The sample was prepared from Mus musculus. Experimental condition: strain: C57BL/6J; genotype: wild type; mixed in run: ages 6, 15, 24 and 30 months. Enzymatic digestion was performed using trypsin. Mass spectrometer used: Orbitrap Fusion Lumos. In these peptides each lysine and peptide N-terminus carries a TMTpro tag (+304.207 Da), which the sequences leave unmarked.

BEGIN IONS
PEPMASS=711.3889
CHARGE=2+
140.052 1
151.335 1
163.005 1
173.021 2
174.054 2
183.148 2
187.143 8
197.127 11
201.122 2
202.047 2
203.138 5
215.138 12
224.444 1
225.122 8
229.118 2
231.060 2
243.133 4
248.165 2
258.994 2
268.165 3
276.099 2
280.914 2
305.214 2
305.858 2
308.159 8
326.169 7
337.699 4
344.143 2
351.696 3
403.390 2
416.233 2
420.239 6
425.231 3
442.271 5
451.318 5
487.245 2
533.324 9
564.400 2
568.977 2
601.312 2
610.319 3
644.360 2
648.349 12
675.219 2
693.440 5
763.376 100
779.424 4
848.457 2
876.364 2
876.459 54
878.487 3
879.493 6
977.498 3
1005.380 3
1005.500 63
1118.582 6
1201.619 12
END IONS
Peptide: DIDDLELTLA 99%
Modified residues: only the fixed ones
Chemical formula: C56[13C]7H105N11[15N]2O23
Matched intensity: 75%
Residues whose order the peaks leave open: L9-A10
Identified fragments: [(187.14, "LT-CO internal"), (197.13, "LT-H2O internal"), (201.12, "ID-CO internal"), (203.14, "y2"), (215.14, "LT internal"), (225.12, "LE-H2O internal"), (229.12, "ID internal"), (231.06, "DD internal"), (243.13, "LE internal"), (305.21, "cleaved tag"), (344.14, "IDD internal"), (420.24, "b1"), (533.32, "b2"), (648.35, "b3"), (763.38, "b4"), (876.46, "b5"), (1005.50, "b6"), (1118.58, "b7"), (1201.62, "b8-H2O")]